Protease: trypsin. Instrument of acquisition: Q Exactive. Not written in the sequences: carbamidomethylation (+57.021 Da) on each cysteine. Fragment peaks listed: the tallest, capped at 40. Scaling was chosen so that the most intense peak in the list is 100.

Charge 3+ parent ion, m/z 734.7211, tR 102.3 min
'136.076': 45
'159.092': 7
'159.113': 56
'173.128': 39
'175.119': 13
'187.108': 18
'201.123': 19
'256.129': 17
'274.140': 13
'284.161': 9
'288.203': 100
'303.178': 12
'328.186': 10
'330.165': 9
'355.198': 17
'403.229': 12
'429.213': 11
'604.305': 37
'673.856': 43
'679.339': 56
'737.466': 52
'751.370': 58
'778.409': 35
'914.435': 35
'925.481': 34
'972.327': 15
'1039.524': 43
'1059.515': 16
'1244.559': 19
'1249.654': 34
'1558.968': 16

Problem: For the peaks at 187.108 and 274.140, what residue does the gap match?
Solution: The interval measures 87.032 and matches serine (S), residue mass 87.032.

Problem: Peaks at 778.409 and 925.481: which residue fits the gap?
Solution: The gap equals 147.072 and corresponds to phenylalanine (F), which has a residue mass of 147.068.

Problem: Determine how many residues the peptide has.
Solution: It contains 20 residues.

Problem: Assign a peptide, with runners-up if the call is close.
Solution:
1. SVSVLDTPGPPINFVFEDIR | very high

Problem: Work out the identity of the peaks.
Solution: a2 (159.11); y1 (175.12); b2 (187.11); b3-H2O (256.13); b3 (274.14); y2 (288.20); internal-VLD (328.19); internal-LDT (330.17); b4-H2O (355.20); y3 (403.23); y11²⁺ (673.86); y5 (679.34); y6 (778.41); y7 (925.48); y8 (1039.52); y10 (1249.65)